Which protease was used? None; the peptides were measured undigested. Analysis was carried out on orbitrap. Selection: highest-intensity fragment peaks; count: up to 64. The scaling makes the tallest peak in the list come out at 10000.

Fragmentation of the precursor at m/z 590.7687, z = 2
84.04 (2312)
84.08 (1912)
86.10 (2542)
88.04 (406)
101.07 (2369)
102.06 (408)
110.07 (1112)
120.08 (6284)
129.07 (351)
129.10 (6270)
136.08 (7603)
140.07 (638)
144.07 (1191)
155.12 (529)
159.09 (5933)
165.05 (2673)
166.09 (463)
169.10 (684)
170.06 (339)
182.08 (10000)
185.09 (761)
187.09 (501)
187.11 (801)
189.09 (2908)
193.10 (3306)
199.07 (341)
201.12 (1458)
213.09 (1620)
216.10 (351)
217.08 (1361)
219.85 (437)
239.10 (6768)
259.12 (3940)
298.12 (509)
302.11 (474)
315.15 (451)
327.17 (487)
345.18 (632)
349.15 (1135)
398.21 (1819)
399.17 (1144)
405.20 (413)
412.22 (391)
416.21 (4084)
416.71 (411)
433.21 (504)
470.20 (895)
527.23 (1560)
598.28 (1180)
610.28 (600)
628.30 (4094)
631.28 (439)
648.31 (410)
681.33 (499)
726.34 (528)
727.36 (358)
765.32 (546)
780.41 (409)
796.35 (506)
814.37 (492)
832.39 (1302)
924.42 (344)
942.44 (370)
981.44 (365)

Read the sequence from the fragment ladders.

A neutral mass of 1179.523 Da follows from the precursor at m/z 590.7687 with charge 2+.

y series, reading in from the C-terminus, initial value water plus a proton (19.018):
y1 182.08: +163.06 = Y
y2 239.10: +57.02 = G
y? 765.32: +526.22 = a gap, not read here
Subtract the last y ion from the whole peptide (MH+): 415.21 = a gap, not read here

The b series goes from the N-terminus, and its starting value is a proton (1.007):
b2 217.08: +216.07 = perhaps D + T, or E + S (order unknown)
b3 345.18: +128.10 = K
b4 416.21: +71.03 = A
b6 628.30: +212.09 = perhaps D + P (order unknown)
b7 814.37: +186.07 = W
b8 942.44: +128.07 = Q
End of the b ladder to MH+ - H2O: 220.08 = perhaps G + Y (order unknown)

That gives [216.07 Da]KA[212.09 Da]WQGY; these steps do not settle the rest.

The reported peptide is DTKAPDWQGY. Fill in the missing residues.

216.07: DT, 216.075 by calculation
212.09: PD, 212.080 by calculation
Whole peptide: calculated 1179.520 Da, measured 1179.523.

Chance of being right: 0.99
Peak annotations:
| m/z | ion |
|---|---|
| 84.04 | Imm-Q-NH3 |
| 84.08 | Imm-K-NH3 |
| 88.04 | a1 |
| 101.07 | Imm-Q |
| 136.08 | Imm-Y |
| 159.09 | Imm-W |
| 169.10 | internal-AP |
| 182.08 | y1 |
| 185.09 | internal-PD-CO |
| 189.09 | a2 |
| 199.07 | b2-H2O |
| 213.09 | internal-PD |
| 217.08 | b2 |
| 239.10 | y2 |
| 302.11 | internal-DW |
| 315.15 | internal-WQ |
| 327.17 | b3-H2O |
| 345.18 | b3 |
| 349.15 | y3-H2O |
| 398.21 | b4-H2O |
| 399.17 | internal-PDW |
| 412.22 | internal-KAPD |
| 416.21 | b4 |
| 470.20 | internal-APDW |
| 527.23 | internal-PDWQ |
| 610.28 | b6-H2O |
| 628.30 | b6 |
| 765.32 | y6 |
| 814.37 | b7 |
| 924.42 | b8-H2O |
| 942.44 | b8 |
| 981.44 | b9-H2O |